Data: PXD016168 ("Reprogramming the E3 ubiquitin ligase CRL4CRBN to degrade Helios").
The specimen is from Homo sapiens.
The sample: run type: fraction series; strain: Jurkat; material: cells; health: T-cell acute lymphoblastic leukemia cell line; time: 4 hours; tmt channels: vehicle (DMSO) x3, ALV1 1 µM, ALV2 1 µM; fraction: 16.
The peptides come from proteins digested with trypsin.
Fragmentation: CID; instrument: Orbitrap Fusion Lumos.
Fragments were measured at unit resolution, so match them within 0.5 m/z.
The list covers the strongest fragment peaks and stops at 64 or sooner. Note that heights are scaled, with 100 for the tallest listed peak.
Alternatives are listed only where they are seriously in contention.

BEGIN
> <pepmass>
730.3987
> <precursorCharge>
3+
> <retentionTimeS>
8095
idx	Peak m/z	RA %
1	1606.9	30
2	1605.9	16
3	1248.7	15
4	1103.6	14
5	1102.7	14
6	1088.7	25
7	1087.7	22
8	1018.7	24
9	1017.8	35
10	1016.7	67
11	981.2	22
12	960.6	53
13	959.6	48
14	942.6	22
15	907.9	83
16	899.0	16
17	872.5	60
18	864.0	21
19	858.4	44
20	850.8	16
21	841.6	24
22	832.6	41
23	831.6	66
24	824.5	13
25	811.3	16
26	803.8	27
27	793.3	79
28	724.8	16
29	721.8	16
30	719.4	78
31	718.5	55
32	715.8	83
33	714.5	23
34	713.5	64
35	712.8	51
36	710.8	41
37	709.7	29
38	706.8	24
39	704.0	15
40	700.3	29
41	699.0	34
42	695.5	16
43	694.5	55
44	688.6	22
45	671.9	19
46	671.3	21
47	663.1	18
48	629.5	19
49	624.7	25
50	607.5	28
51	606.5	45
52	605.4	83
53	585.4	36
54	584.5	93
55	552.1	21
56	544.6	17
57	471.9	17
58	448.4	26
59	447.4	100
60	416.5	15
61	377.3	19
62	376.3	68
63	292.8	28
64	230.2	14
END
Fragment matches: 376.3: y1 +K[TMT6plex]; 447.4: y2 +A; 584.5: y3 +H; 292.8: y3++; 713.5: y4 +E; 841.6: y5 +Q; 942.6: y6 +T; 471.9: y6++; 1102.7: y7 +C[Carbamidomethyl]; 552.1: y7++; 793.3: y11++; 850.8: y12++ +D; 605.4: b3 +[TMT6plex]-FID; 718.5: b4 +L; 831.6: b5 +L; 416.5: b5++; 959.6: b6 +Q; 1087.7: b7 +Q; 544.6: b7++; 624.7: b8++ +C[Carbamidomethyl]; 1605.9: b11 +TQE; 803.8: b11++; 907.9: b13++ +HA; 824.5: y5-NH3; 724.8: precursor-H2O+++; 448.4: y2 iso1; 585.4: y3 iso1; 714.5: y4 iso1; 832.6: b5 iso1
Best match: [TMT6plex]-FIDLLQQC[Carbamidomethyl]TQEHAK[TMT6plex] (confident, 99%)
PTMs: a TMT 6/10/11-plex tag on the N-terminus, carbamidomethylation on C8 and a TMT 6/10/11-plex tag on K14
Theoretical neutral mass: 2188.1716 Da
Bonds covered: 12 of 13
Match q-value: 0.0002
Protein's organism: Homo sapiens
Precursor neutral mass: 2188.174 Da
Order not fixed by the main ion series: F1-I2